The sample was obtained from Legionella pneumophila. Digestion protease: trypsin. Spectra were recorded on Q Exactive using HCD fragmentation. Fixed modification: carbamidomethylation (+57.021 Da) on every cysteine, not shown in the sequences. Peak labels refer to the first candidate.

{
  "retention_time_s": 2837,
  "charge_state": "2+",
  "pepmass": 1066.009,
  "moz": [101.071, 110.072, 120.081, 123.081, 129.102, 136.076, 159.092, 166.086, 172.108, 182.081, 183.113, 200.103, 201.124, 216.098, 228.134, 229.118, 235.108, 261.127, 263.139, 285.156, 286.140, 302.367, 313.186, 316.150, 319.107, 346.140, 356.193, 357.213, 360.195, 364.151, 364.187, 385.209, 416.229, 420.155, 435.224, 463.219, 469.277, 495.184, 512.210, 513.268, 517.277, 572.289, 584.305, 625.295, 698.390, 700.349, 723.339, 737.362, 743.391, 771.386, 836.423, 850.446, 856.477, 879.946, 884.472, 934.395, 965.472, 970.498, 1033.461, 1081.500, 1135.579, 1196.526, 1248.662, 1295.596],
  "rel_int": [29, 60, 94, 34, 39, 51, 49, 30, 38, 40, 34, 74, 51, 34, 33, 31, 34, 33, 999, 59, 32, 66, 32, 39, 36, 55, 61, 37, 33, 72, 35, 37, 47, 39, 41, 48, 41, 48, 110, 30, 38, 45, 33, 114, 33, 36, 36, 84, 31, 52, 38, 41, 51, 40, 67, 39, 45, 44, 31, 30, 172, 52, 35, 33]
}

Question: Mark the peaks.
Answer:
| m/z | ion |
|---|---|
| 120.081 | imm(F) |
| 166.086 | y1 |
| 235.108 | b2 |
| 263.139 | y2 |
| 316.150 | int SEV |
| 319.107 | int TCG |
| 346.140 | b3-H2O |
| 360.195 | int VLM[Oxidation] |
| 364.151 | b3 |
| 364.187 | y3 |
| 385.209 | int LVDG |
| 420.155 | int TCGT |
| 435.224 | a4 |
| 463.219 | b4 |
| 723.339 | b6 |
| 836.423 | b7 |
| 1081.500 | y10 |
| 1196.526 | y11 |
| 1295.596 | y12 |

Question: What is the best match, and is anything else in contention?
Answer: FSEVLM[Oxidation]LVDGDKVTCGTPF - high

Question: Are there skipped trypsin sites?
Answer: 1, C-terminal to K12.

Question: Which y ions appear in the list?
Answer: y1, y2, y3, y10, y11 and y12.

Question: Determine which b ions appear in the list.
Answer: b2, b3, b4, b6 and b7.

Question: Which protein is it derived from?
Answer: Large ribosomal subunit protein bL21 (rplU, Q5ZS68), residues 35 to 53.